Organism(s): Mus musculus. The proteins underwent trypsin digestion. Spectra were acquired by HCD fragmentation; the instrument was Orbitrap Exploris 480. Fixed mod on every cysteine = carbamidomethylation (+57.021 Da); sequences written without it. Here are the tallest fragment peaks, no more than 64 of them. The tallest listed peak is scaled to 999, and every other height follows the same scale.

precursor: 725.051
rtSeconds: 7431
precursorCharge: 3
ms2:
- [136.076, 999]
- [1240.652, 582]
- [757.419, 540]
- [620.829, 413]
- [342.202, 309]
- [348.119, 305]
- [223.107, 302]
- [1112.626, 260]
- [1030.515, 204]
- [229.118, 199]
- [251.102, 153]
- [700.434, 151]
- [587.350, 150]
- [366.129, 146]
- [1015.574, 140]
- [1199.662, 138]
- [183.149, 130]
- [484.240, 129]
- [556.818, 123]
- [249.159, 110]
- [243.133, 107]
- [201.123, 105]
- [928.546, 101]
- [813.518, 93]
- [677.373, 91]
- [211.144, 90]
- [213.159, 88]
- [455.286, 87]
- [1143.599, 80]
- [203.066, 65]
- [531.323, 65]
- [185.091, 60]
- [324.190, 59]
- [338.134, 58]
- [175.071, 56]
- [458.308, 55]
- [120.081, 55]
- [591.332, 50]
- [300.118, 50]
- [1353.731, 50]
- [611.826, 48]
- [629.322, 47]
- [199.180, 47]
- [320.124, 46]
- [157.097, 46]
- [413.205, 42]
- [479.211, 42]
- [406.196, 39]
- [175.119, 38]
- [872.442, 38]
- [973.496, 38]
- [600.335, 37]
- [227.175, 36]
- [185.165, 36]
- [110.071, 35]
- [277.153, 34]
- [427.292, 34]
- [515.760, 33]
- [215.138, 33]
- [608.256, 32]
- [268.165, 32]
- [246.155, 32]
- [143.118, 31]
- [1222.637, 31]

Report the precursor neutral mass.
2172.131 Da, i.e. (m/z − 1.00728) × 3.

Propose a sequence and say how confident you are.
  DSYIEVLLPLGTDPELRDK (99%)

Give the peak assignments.
136.076 immonium Y, 175.071 a(2), 183.149 int LP-CO, 185.165 int VL-CO, 199.180 int LL-CO, 201.123 int EV-CO, 203.066 b(2), 211.144 int LP, 213.159 int VL, 215.138 int IE-CO, 223.107 int SY-CO, 227.175 int LL, 229.118 int EV, 243.133 int IE, 249.159 int YI-CO, 251.102 int SY, 268.165 int PLG, 277.153 int YI, 324.190 int IEV-H2O, 338.134 a(3), 342.202 int IEV, 348.119 b(3)-H2O, 366.129 b(3), 406.196 int YIE, 455.286 int IEVL, 479.211 b(4), 484.240 int PLGTD, 515.760 y(9)++, 531.323 y(4), 608.256 b(5), 611.826 y(11)-H2O++, 620.829 y(11)++, 677.373 y(12)++, 757.419 y(6), 872.442 y(7), 973.496 y(8), 1030.515 y(9), 1143.599 y(10), 1222.637 y(11)-H2O, 1240.652 y(11), 1353.731 y(12)

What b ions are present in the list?
b2, b3, b4 and b5.

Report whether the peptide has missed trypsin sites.
1 altogether: after R17.

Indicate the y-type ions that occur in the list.
y4, y6, y7, y8, y9, y10, y11 and y12.